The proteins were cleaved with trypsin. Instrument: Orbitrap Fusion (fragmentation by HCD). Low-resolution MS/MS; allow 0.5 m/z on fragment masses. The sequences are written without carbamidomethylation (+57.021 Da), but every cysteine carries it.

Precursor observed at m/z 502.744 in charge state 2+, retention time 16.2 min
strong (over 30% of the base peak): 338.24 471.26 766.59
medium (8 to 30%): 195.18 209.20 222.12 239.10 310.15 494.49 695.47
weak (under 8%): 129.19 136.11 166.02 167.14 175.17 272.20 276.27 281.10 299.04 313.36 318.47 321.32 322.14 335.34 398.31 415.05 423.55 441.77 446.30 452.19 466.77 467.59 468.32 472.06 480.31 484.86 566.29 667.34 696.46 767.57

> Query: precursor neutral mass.
By the relation M = (m/z − 1.00728) × 2, M is 1003.473 Da.

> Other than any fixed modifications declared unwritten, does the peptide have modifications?
Negative.

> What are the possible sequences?
THAIEDYR, probability 99%

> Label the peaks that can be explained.
136.11 imm(Y), 175.17 y1, 222.12 b2-NH3, 239.10 b2, 310.15 b3, 338.24 y2, 667.34 b6, 695.47 y5, 696.46 y5 M+1, 766.59 y6, 767.57 y6 M+1

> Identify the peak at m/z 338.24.
The annotation at m/z 338.24 is y2, which stands for the last 2 residues (YR), charge 1+.

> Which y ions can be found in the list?
y1, y2, y5 and y6.